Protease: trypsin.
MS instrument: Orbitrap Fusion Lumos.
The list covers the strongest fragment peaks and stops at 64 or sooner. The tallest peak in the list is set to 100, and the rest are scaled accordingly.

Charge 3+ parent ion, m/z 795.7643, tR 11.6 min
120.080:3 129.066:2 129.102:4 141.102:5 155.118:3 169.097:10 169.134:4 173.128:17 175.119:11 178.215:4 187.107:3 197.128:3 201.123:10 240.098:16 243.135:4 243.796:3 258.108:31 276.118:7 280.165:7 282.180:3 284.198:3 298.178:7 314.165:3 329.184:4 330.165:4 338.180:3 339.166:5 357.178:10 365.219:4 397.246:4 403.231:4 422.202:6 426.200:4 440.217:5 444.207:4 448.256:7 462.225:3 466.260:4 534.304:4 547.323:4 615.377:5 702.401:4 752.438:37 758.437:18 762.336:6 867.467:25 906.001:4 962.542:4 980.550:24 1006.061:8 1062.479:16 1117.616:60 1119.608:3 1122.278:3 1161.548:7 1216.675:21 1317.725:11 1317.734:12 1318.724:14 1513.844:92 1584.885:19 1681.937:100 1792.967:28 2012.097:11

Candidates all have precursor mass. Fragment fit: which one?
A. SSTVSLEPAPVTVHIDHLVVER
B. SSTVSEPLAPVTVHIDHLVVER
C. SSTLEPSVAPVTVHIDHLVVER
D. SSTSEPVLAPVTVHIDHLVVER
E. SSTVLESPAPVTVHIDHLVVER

Option A, SSTVSLEPAPVTVHIDHLVVER. A count of matched b and y ions gives 17 for A, 15 for B, 12 for C, 12 for D and 14 for E.

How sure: 99%
Explained peaks: 1681.94: y15 | 1513.84: y13 | 1117.62: y9 | 752.44: y6 | 258.11: b3-H2O | 1792.97: y16-H2O | 867.47: y7 | 980.55: y8 | 1216.68: y10 | 1584.89: y14 | 173.13: int. TV-CO | 1318.72: y11 13C | 175.12: y1 | 1317.73: y11 | 201.12: int. TV | 169.10: int. PA | 357.18: b4-H2O | 1006.06: y18(2+) | 298.18: int. PVT | 276.12: b3 | 280.17: int. PVT-H2O | 141.10: int. PA-CO | 615.38: y5 | 330.17: int. SLE | 403.23: y3 | 534.30: int. PVTVH | 397.25: int. PVTV | 962.54: y17(2+) | 444.21: b5-H2O | 365.22: int. PAPV | 169.13: int. PV-CO | 243.14: y4-NH3(2+) | 906.00: y16(2+) | 197.13: int. PV | 187.11: int. VS | 462.23: b5 | 338.18: int. TVH